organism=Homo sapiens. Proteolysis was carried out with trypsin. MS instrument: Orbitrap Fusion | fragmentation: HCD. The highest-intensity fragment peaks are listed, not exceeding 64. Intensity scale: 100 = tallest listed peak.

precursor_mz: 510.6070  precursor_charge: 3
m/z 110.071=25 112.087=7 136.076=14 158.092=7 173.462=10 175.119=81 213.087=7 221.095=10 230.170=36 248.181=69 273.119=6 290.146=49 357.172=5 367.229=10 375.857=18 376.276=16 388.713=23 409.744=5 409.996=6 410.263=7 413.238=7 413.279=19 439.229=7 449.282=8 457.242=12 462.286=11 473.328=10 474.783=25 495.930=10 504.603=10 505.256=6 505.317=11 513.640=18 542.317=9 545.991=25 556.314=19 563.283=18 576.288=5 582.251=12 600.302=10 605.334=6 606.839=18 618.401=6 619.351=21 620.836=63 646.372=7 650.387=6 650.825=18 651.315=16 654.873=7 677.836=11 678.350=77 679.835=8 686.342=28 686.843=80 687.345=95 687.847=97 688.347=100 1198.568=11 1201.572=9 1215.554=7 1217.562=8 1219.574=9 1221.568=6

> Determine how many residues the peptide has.
Its length is 8 residues.

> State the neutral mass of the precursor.
(m/z − 1.00728) × 3 = 1528.799 Da.

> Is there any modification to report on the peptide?
Yes. Mods: a TMT 6/10/11-plex tag on the N-terminus and a TMT 6/10/11-plex tag on K3.

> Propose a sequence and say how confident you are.
[TMT6plex]-TMK[TMT6plex]EYEDR [99%]

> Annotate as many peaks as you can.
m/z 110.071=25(unassigned) 112.087=7(imm R-NH3) 136.076=14(imm Y) 158.092=7(y1-NH3) 173.462=10(unassigned) 175.119=81(y1) 213.087=7(unassigned) 221.095=10(unassigned) 230.170=36(tag ion) 248.181=69(unassigned) 273.119=6(y2-NH3) 290.146=49(y2) 357.172=5(unassigned) 367.229=10(unassigned) 375.857=18(unassigned) 376.276=16(unassigned) 388.713=23(unassigned) 409.744=5(unassigned) 409.996=6(unassigned) 410.263=7(b3(2+)) 413.238=7(unassigned) 413.279=19(unassigned) 439.229=7(unassigned) 449.282=8(unassigned) 457.242=12(unassigned) 462.286=11(unassigned) 473.328=10(unassigned) 474.783=25(b4(2+)) 495.930=10(unassigned) 504.603=10(p-H2O(3+)) 505.256=6(unassigned) 505.317=11(unassigned) 513.640=18(unassigned) 542.317=9(unassigned) 545.991=25(unassigned) 556.314=19(b5(2+)) 563.283=18(unassigned) 576.288=5(unassigned) 582.251=12(y4) 600.302=10(y7(2+)) 605.334=6(unassigned) 606.839=18(unassigned) 618.401=6(unassigned) 619.351=21(unassigned) 620.836=63(b6(2+)) 646.372=7(unassigned) 650.387=6(unassigned) 650.825=18(unassigned) 651.315=16(unassigned) 654.873=7(unassigned) 677.836=11(unassigned) 678.350=77(b7(2+)) 679.835=8(unassigned) 686.342=28(unassigned) 686.843=80(unassigned) 687.345=95(unassigned) 687.847=97(unassigned) 688.347=100(unassigned) 1198.568=11(unassigned) 1201.572=9(unassigned) 1215.554=7(unassigned) 1217.562=8(unassigned) 1219.574=9(unassigned) 1221.568=6(unassigned)

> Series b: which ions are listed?
b3, b4, b5, b6 and b7.